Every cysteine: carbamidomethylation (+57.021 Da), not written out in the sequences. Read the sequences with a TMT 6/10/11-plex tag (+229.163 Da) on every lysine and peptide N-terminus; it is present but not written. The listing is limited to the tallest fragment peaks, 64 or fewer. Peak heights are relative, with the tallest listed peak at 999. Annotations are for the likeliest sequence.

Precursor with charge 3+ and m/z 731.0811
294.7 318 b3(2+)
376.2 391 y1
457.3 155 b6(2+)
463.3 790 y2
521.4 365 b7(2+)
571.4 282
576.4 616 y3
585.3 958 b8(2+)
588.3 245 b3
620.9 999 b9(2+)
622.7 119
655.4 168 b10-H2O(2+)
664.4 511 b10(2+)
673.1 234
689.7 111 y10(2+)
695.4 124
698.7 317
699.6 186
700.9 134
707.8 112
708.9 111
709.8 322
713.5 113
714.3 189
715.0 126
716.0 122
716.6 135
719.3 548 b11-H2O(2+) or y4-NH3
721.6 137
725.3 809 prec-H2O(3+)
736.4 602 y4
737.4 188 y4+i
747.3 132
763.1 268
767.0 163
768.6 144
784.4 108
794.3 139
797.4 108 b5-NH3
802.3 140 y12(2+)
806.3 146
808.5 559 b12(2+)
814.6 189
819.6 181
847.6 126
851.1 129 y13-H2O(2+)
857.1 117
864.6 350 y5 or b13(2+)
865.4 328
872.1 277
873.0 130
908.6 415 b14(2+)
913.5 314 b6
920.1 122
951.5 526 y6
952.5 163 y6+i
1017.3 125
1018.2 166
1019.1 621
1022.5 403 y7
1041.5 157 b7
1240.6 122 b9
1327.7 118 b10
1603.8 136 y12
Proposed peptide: SRDLLVQQASQCLSK
Conf.: secure, 99%
Modifications: only the fixed ones
Error: +0.8 ppm
Backbone bonds with an ion: 11 of 14
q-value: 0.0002
Protein match: Heterogeneous nuclear ribonucleoprotein U-like protein 2 (HNRNPUL2, Q1KMD3)
Protein positions: 507-521
Taxon: Homo sapiens
Neutral mass: 2190.221 Da
Stretches of unproven order: S1-D3

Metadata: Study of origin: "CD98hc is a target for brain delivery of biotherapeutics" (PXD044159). This sample is of Homo sapiens origin. The peptides result from digestion with trypsin. Data were collected with CID fragmentation on Orbitrap Fusion. Fragments were measured at unit resolution, so match them within 0.5 m/z.